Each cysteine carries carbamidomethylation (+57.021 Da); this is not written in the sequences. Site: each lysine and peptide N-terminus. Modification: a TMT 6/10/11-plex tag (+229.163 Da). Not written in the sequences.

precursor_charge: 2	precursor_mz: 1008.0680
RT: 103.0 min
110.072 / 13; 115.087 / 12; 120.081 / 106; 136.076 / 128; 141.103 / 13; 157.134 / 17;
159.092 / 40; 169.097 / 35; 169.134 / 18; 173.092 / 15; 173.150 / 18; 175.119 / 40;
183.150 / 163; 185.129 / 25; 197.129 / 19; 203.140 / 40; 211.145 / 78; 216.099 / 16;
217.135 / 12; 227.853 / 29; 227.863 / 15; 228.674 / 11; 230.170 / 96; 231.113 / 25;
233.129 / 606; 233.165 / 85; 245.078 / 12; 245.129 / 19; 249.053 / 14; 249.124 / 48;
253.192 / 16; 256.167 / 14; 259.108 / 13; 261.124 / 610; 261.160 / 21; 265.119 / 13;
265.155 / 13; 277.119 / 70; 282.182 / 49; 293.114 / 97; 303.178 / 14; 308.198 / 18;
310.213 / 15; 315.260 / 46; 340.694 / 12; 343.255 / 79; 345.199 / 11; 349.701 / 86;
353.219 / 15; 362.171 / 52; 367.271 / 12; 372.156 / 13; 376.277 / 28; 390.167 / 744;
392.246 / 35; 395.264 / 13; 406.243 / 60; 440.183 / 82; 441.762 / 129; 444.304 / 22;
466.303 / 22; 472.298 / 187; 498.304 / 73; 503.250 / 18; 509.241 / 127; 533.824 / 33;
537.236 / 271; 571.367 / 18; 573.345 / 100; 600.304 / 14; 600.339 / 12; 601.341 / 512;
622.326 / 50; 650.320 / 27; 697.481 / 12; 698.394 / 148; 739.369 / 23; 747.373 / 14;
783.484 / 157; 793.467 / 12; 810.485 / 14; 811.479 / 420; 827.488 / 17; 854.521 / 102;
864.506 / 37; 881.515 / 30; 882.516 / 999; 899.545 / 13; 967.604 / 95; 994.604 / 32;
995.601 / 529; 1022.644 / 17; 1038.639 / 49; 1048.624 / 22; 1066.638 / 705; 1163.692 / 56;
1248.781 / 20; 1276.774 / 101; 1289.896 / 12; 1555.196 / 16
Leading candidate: LEEPIALAPIPYEFIA, 0.99
Formula: C95[13C]4H152N17[15N]O26
Calculated monoisotopic mass: 2014.1230 Da
Precursor error: -0.8 ppm
Explained intensity: 86%
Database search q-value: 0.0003
Protein: Large ribosomal subunit protein eL21 (RpL21, Q9V9M7)
Protein positions: 144-159
Stretches of unproven order: P11-F14, I15-A16
What each peak is: 120.081: imm. F; 136.076: imm. Y; 141.103: int(AP-28); 169.097: int(AP); 183.150: int(PI-28); 185.129: y2-18; 203.140: y2; 211.145: int(PI); 230.170: cleaved tag; 233.129: int(PY-28); 233.165: int(FI-28); 249.124: int(EF-28); 256.167: int(ALA); 259.108: int(EF-18); 261.124: int(PY); 261.160: int(FI); 265.119: int(YE-28); 277.119: int(EF); 282.182: int(PIA); 293.114: int(YE); 308.198: int(PIP); 315.260: a1; 343.255: b1; 353.219: int(ALAP); 372.156: int(PYE-18); 390.167: int(PYE); 395.264: int(PIAL); 440.183: int(YEF); 444.304: a2; 466.303: int(PIALA); 472.298: b2; 503.250: int(IPYE); 537.236: int(PYEF); 573.345: a3; 600.304: int(PIPYE); 601.341: b3; 650.320: int(PYEFI); 698.394: b4; 739.369: y6; 747.373: int(PIPYEF); 783.484: a5; 793.467: b5-18; 811.479: b5; 854.521: a6; 864.506: b6-18; 882.516: b6; 967.604: a7; 995.601: b7; 1038.639: a8; 1048.624: b8-18; 1066.638: b8; 1163.692: b9; 1248.781: a10; 1276.774: b10

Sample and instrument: Origin (species): Drosophila melanogaster. Recorded for this sample: extract: iPOND streptavidin pull-down of EdU-labelled nascent chromatin; multiplexed conditions: EdU pulse and thymidine chase replicates. Proteins were subjected to digestion with trypsin. Fragmentation: HCD.